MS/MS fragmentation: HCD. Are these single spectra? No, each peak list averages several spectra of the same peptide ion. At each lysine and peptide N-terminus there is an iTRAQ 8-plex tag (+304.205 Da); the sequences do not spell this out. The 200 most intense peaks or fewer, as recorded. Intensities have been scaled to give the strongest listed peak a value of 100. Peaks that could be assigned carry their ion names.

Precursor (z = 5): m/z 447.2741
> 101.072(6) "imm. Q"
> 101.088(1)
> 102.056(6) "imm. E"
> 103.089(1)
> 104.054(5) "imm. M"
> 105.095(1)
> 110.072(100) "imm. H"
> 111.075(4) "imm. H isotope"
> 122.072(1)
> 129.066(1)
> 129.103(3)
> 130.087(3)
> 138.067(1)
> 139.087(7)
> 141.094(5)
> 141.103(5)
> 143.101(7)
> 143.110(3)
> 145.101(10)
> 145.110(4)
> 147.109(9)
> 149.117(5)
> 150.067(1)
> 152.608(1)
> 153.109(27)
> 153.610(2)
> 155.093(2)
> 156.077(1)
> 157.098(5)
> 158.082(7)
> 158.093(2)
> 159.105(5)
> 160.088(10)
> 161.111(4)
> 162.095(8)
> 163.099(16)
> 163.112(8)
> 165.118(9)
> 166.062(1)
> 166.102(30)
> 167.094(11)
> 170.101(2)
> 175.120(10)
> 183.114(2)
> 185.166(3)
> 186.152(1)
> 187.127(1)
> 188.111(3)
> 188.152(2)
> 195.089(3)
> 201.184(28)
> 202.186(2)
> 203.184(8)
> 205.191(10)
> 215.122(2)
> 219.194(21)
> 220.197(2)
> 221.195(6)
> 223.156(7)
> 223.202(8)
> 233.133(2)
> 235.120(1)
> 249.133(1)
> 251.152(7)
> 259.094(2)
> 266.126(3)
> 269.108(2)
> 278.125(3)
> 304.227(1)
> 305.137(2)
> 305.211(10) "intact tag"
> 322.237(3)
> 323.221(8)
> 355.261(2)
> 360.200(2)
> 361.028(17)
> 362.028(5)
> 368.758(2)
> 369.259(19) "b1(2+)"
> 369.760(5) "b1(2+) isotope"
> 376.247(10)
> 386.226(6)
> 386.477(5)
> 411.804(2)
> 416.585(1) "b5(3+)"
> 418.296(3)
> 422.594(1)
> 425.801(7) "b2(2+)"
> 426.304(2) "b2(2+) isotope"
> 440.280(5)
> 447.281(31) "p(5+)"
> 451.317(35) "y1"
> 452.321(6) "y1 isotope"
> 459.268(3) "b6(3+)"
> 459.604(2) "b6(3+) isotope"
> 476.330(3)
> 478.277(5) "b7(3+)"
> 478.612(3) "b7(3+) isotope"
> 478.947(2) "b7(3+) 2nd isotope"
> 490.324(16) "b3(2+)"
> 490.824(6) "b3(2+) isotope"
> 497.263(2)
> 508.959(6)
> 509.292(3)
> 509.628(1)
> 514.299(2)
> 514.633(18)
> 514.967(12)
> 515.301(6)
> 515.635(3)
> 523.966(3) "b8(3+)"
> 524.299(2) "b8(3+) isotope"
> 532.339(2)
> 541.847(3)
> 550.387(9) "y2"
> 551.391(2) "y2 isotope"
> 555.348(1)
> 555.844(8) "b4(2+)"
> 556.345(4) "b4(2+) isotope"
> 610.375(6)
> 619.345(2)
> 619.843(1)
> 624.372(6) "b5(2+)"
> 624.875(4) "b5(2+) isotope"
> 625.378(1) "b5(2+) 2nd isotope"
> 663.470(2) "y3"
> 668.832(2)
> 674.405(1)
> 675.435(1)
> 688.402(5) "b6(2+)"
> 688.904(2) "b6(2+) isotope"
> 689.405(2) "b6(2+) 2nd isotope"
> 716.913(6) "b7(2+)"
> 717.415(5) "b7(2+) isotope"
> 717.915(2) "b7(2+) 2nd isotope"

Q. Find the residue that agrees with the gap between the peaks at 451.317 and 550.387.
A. The peaks are 99.070 apart, matching valine (V) with residue mass 99.068.

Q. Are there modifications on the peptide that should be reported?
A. No reportable modification.

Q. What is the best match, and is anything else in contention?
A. KLEMHQGHLVK 99%

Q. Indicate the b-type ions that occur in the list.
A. b1, b2, b3, b4, b5, b6, b7 and b8.

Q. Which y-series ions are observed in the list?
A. y1, y2 and y3.